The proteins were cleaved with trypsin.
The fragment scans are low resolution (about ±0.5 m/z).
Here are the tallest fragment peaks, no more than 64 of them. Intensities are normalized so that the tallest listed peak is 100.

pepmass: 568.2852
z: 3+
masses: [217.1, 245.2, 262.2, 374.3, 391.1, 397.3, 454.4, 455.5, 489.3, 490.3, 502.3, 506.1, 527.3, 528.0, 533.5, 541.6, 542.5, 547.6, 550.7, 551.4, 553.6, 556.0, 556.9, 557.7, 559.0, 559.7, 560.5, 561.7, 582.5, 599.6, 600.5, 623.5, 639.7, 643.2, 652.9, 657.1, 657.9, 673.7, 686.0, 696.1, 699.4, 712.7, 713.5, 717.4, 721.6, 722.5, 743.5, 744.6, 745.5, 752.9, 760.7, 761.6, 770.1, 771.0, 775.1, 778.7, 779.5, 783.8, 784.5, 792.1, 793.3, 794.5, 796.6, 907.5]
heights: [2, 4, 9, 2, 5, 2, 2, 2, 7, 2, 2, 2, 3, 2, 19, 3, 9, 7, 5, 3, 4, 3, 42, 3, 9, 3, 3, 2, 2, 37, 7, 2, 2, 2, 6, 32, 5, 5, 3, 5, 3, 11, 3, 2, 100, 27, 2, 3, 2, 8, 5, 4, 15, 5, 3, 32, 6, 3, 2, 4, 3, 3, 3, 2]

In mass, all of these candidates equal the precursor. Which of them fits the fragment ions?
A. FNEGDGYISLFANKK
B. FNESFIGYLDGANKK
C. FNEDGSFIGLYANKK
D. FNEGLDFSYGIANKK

C; FNEDGSFIGLYANKK. Matched fragment ions of the b and y series: 7 for A, 7 for B, 11 for C and 8 for D.

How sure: confident
Peak assignments:
721.6	y(13)++
599.6	y(11)++
657.1	y(12)++
778.7	y(14)++
770.1	b(14)-H2O++ or y(14)-NH3++
712.7	y(13)-H2O++ or y(13)-NH3++
262.2	b(2)+
391.1	b(3)+
527.3	y(9)++
397.3	y(7)++